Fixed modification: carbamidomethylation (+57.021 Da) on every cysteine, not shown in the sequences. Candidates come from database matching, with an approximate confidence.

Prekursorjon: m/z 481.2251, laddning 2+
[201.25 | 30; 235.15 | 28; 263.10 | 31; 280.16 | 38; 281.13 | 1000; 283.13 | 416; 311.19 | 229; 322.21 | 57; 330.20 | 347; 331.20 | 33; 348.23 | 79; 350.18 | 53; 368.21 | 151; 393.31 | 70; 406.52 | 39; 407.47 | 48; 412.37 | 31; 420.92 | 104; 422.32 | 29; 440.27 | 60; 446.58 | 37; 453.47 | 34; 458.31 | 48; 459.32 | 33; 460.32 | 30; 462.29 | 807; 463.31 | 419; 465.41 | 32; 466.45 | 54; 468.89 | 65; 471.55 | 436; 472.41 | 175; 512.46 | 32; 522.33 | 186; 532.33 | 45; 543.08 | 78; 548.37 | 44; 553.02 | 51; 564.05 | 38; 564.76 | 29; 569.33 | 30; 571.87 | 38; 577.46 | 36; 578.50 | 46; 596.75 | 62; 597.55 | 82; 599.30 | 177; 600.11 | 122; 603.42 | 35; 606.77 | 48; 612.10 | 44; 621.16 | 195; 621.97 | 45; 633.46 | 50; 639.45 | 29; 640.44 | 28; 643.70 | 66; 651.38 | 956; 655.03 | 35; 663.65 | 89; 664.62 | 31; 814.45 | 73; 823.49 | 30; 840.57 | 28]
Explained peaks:
322.21  y2
393.31  y3
522.33  y4
651.38  y5
814.45  y6
311.19  b2
440.27  b3
569.33  b4
633.46  y5-H2O
422.32  b3-H2O
283.13  a2
Ranked matches:
- FYEEAFR, probability 98%
Elemental formula: C46H60N10O13
Calculated mass: 960.4341 Da
Error: +1.6 ppm
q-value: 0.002
Protein: 5-oxoprolinase subunit C (pxpC, Q7WY77)
Residues: 216-222

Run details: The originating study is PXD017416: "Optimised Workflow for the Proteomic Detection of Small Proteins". This sample is of Bacillus subtilis subsp. subtilis str. 168 origin. Sample details: strain: 168 trp+; material: cells (intracellular proteins); extract: Arg-C digest; method: LTQ Orbitrap Elite, CID. Fragmentation was carried out by CID. Expect fragment mass errors of up to 0.5 m/z.